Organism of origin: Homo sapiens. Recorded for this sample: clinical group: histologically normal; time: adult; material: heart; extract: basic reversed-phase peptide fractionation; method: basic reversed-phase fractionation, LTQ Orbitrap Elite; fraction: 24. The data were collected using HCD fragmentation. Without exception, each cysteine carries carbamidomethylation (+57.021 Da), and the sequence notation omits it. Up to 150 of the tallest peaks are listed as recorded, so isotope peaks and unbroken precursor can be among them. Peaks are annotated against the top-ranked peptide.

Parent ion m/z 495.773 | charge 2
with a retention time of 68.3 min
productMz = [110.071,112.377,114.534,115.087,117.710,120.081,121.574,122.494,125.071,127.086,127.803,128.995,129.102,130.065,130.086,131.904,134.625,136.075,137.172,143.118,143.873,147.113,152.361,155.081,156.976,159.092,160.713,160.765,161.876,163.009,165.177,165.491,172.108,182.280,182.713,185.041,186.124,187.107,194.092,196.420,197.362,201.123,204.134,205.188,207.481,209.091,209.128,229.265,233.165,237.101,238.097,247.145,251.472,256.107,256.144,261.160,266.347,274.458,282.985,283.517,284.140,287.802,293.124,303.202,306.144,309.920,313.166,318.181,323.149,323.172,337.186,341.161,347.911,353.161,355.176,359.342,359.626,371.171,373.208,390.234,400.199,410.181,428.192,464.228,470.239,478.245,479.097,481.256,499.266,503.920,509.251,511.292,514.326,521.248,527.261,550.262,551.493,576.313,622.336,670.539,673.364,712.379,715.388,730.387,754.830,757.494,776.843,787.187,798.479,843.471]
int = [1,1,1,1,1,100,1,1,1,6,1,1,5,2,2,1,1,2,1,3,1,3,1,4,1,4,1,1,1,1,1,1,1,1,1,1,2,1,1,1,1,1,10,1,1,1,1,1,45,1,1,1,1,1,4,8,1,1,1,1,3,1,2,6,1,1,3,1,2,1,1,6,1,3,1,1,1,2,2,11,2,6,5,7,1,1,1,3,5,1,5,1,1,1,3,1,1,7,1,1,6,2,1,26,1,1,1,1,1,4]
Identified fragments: immonium F at 120.081 | int. GP-28 at 127.086 | y1-18 at 129.102 | y1-17 at 130.086 | y1 at 147.113 | int. GP at 155.081 | immonium W at 159.092 | y2-18 at 186.124 | y2-17 at 187.107 | y2 at 204.134 | a2 at 233.165 | int. PW-28 at 256.144 | b2 at 261.160 | int. PW at 284.140 | y3 at 303.202 | b3 at 318.181 | y6^2 at 337.186 | int. GPW at 341.161 | int. PWS-18 at 353.161 | int. PWS at 371.171 | y4-17 at 373.208 | y4 at 390.234 | int. GPWS at 428.192 | int. PWSV at 470.239 | int. PWSVG at 527.261 | y5 at 576.313 | y6 at 673.364 | y7-18 at 712.379 | y7 at 730.387 | y8 at 843.471
Shortlist:
1. FLGPWSVGK, 99%
PTMs: none
Chemical formula: C49H71N11O11
Calculated monoisotopic mass: 989.5335 Da
Intensity explained: 76%
Bond coverage: 8 of 8
From protein: Sarcalumenin (SRL, Q86TD4)
Residues: 98-106